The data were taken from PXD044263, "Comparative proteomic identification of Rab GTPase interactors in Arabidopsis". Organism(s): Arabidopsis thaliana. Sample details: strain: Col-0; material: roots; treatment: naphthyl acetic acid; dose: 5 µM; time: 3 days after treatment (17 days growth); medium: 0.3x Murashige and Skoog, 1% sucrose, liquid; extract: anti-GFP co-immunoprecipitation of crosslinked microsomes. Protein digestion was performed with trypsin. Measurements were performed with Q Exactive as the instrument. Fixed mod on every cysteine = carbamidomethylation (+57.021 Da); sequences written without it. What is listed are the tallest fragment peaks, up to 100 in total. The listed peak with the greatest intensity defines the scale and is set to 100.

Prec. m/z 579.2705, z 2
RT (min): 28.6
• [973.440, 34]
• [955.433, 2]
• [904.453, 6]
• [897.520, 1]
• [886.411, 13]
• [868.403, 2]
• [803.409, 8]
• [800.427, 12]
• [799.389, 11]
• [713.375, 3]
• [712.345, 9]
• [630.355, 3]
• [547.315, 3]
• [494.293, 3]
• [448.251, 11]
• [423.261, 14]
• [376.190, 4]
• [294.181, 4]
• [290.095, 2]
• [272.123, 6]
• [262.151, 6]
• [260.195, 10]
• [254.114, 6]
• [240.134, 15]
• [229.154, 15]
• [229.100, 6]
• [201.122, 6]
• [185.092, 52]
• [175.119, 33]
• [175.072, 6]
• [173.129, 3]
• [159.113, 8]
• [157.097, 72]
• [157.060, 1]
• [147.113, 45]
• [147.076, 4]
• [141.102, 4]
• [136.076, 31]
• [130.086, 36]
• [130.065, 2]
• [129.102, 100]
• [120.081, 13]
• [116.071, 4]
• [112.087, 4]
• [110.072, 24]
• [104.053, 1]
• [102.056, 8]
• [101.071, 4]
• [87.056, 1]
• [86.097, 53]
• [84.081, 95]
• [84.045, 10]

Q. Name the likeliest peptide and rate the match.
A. SPSSSSSDYIK
Estimated probability: 0.99

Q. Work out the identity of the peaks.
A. imm K-NH3 at 84.081, imm L/I at 86.097, y1-H2O at 129.102, y1-NH3 at 130.086, imm Y at 136.076, internal SS-CO at 147.076, y1 at 147.113, internal SS-H2O at 157.060, a2 at 157.097, internal SS at 175.072, b2 at 185.092, b3-H2O at 254.114, y2 at 260.195, b3 at 272.123, internal SSD at 290.095, y3 at 423.261, y6 at 712.345, y7 at 799.389, y8-H2O at 868.403, y8 at 886.411, y9-H2O at 955.433, y9 at 973.440